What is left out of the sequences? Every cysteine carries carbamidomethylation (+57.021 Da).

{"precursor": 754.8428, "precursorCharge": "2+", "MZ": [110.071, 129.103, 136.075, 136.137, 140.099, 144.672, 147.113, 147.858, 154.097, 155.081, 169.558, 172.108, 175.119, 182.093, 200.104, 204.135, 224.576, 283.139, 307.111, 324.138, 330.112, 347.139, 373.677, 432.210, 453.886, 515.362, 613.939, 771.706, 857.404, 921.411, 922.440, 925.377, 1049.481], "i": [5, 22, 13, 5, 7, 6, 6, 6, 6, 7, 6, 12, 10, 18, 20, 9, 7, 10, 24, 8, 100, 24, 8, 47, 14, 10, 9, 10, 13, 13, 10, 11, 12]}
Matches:
1. QAM[+15.9949]IQAVEDM[+15.9949]GQR: 0.90
Modifications: oxidation on M3 and oxidation on M10; Species: Synechococcus elongatus; Precursor neutral mass: 1507.671 Da
Fragment assignments:
| m/z | ion |
|---|---|
| 172.108 | a2 |
| 175.119 | y1 |
| 182.093 | b2-H2O |
| 200.104 | b2 |
| 283.139 | b3-CH4SO |
| 330.112 | b3-NH3 |
| 347.139 | b3 |
| 921.411 | y8 |
| 1049.481 | y9 |

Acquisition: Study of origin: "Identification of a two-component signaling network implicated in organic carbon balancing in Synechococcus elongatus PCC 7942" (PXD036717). Taxonomy: Synechococcus elongatus PCC 7942 = FACHB-805. The study looks for two-component signaling proteins in Synechococcus elongatus PCC 7942 that may sense sugar or energy status, using a strain engineered to export sucrose (CscB-SPS). Proximity labeling with APEX2 fused to RpaA, CikB, ManS or NblS mapped the protein interactors of each factor against the parent strain without the fusion. The runs here are combined search outputs for each bait-versus-control comparison. Recorded for this sample: strain: PCC 7942; material: cells; genotype: sucrose export strain (CscB-SPS); extract: streptavidin-enriched biotinylated proteins; comparison: RpaA-APEX2 bait versus parent strain without fusion. Digested with trypsin. Analysis was carried out on Q Exactive. Where isotope peaks gave a fragment's charge, it was converted to its singly charged m/z.